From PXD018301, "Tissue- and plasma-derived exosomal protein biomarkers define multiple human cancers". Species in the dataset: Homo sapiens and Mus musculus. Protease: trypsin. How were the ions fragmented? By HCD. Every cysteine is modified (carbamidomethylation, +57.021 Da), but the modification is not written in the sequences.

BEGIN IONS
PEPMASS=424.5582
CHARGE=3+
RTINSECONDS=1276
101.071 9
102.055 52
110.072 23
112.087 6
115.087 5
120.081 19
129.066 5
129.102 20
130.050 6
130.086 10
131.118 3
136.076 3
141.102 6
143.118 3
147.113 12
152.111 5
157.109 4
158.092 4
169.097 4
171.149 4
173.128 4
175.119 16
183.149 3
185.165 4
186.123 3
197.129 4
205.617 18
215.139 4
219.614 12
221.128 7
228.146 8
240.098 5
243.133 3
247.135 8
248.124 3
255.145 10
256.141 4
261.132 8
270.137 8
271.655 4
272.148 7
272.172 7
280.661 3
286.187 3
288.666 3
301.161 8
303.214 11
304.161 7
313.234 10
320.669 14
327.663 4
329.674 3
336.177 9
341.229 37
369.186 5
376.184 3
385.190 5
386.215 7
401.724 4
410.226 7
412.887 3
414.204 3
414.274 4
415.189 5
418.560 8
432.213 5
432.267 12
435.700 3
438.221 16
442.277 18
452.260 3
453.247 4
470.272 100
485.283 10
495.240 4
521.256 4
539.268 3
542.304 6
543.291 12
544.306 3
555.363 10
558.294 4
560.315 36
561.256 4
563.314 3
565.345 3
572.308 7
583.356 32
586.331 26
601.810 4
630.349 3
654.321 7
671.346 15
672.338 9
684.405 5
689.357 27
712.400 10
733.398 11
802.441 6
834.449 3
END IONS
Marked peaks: y1 +R (175.119); y2 +P (272.172); y3 +N (386.215); y4 +V (485.283); y5 +T (586.331); y6 +F (733.398); y7 +T (834.449); b3 +RSG (301.161); b4 +H (438.221); b4 2+ (219.614); b5 +T (539.268); b5 2+ (270.137); y1-H2O (157.109); y1-NH3 (158.092); y2-NH3 (255.145); y3-NH3 (369.186); b5-H2O (521.256); b5-H2O 2+ (261.132); b7-H2O 2+ (385.190); a4 (410.226); precursor-H2O 3+ (418.560); imm. H (110.072); imm. R-NH3 (112.087); imm. F (120.081)
Proposed sequence: RSGHTFTVNPR
P(correct): 99%
PTMs: none | Explained intensity: 24% | Bond coverage: 8 of 10